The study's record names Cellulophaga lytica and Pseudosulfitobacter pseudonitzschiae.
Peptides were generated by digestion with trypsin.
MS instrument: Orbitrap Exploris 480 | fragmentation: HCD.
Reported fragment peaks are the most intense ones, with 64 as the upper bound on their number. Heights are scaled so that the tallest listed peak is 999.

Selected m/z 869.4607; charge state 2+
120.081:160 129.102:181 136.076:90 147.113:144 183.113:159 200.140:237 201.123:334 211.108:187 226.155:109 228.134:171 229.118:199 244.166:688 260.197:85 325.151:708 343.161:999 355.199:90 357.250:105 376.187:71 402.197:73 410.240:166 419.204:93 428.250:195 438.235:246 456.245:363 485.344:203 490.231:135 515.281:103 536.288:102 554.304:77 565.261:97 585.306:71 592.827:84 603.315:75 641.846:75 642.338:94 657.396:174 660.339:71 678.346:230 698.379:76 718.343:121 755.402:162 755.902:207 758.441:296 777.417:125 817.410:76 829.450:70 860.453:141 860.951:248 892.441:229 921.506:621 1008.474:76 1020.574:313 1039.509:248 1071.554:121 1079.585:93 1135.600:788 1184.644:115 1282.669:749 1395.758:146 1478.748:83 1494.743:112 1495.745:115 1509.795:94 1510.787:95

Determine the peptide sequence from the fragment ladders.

For precursor m/z 869.4607 and charge 2+: neutral mass 1736.907 Da.

y series | from C-terminus | start H2O + H+ (19.018):
y1 147.113: +128.095 = K
y2 244.166: +97.053 = P
y3 357.250: +113.084 = L/I
y4 485.344: +128.094 = K
y6 657.396: +172.052 = a gap that may be D + G (this step gives no order)
y7 758.441: +101.045 = T
y8 921.506: +163.065 = Y
y9 1020.574: +99.068 = V
y10 1135.600: +115.026 = D
y11 1282.669: +147.069 = F
y12 1395.758: +113.089 = L/I
y13 1509.795: +114.037 = N
The whole peptide (MH+) lies 228.12 above the last y ion, matching a gap that may be D + L/I, or E + V (this step gives no order)

Reading the b ions from the N-terminus, with a proton (1.007) as the start:
b2 229.118: +228.111 = a gap that may be D + L/I, or E + V, or M + P (this step gives no order)
b3 343.161: +114.043 = N
b4 456.245: +113.084 = L/I
b5 603.315: +147.070 = F
b6 718.343: +115.028 = D
b7 817.410: +99.067 = V
b ion 1494.743: +677.333 = a stretch of undetermined residues
Step from the last b ion to MH+ less water: 225.16 = a gap that may be K + P (this step gives no order)

From these steps alone: <228.111>NLFDVYT<172.052>KLPK. L stands for leucine or isoleucine, which have the same mass.

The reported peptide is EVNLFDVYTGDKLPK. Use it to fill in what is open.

228.111: EV, 228.111 by calculation
172.052: GD, 172.048 by calculation
The whole peptide comes to 1736.899 Da, against 1736.907 measured.

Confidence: firm, 99%
Annotated peaks: 343.161: b3 | 1135.600: y10 | 1282.669: y11 | 325.151: b3-H2O | 244.166: y2 | 921.506: y8 | 456.245: b4 | 201.123: a2 | 1020.574: y9 | 758.441: y7 | 860.951: parent-NH3++ | 438.235: b4-H2O | 200.140: int NL-CO | 755.902: y13++ M+1 | 485.344: y4 | 229.118: b2 | 428.250: a4 | 211.108: b2-H2O | 129.102: y1-H2O | 657.396: y6 | 228.134: int NL | 755.402: y13++ | 120.081: imm. F | 1395.758: y12 | 147.113: y1 | 860.453: parent-H2O++ | 490.231: int NLFD | 718.343: b6 | 1495.745: b13 M+1 | 1494.743: b13 | 226.155: y2-H2O | 357.250: y3 | 1510.787: y13 M+1 | 1509.795: y13 | 136.076: imm. Y | 698.379: y12++ | 817.410: b7 | 603.315: b5 | 402.197: int TGDK | 585.306: b5-H2O | 376.187: int LFD
Apparently also in the isolation window: RFDQPATVGVIYMLK/2 at m/z 869.47, with 260.197: y2 | 419.204: b3 | 554.304: y4 | 1071.554: b10 | 1184.644: b11 | 1478.748: b13